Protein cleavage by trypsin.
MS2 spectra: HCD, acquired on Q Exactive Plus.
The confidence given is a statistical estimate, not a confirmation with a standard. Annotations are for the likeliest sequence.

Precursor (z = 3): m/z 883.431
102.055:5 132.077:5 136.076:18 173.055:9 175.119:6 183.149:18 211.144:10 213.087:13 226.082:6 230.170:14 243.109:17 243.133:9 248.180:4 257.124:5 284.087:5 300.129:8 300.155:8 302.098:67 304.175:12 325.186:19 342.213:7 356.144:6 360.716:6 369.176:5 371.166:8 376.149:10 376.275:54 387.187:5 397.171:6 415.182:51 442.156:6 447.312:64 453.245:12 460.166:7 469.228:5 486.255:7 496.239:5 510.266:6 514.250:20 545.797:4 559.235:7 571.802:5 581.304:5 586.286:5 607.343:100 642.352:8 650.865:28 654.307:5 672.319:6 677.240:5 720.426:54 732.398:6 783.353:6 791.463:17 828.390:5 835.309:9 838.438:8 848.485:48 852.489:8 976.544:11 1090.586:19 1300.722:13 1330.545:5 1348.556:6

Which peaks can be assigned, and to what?
376.28 is y1; 447.31 is y2; 607.34 is y3; 304.18 is y3^2; 720.43 is y4; 360.72 is y4^2; 791.46 is y5; 848.49 is y6; 976.54 is y7; 1090.59 is y8; 545.80 is y8^2; 1300.72 is y10; 650.87 is y10^2; 732.40 is y11^2; 838.44 is y13^2; 173.06 is b2; 302.10 is b3; 415.18 is b4; 514.25 is b5; 672.32 is b7; 1348.56 is b13; 642.35 is y10-NH3^2; 284.09 is b3-H2O; 397.17 is b4-H2O; 496.24 is b5-H2O; 654.31 is b7-H2O; 783.35 is b8-H2O; 1330.55 is b13-H2O; 387.19 is a4; 486.26 is a5; 183.15 is internal PI-CO; 211.14 is internal PI; 213.09 is internal DP; 243.11 is internal NQ; 243.13 is internal EL; 257.12 is internal QGA; 300.13 is internal NQG; 300.16 is internal GEL; 325.19 is internal PIN; 371.17 is internal NQGA; 376.15 is internal PDY; 453.25 is internal PINQ; 510.27 is internal PINQG; 581.30 is internal PINQGA; 586.29 is internal PDYPI; 102.06 is imm E; 136.08 is imm Y; 230.17 is intact tag

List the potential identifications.
DGELVGTEGDPDYPINQGALC[Carbamidomethyl]AK[TMT6plex], 99%

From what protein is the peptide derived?
4Fe-4S Mo/W bis-MGD-type domain-containing protein (DQK91_15325, A0A6P1ZHJ2), residues 76 to 98 (other genes whose proteins hold it: 1).

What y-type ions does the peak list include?
y1, y2, y3, y4, y5, y6, y7, y8, y10, y11 and y13.

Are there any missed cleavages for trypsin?
Count: 0.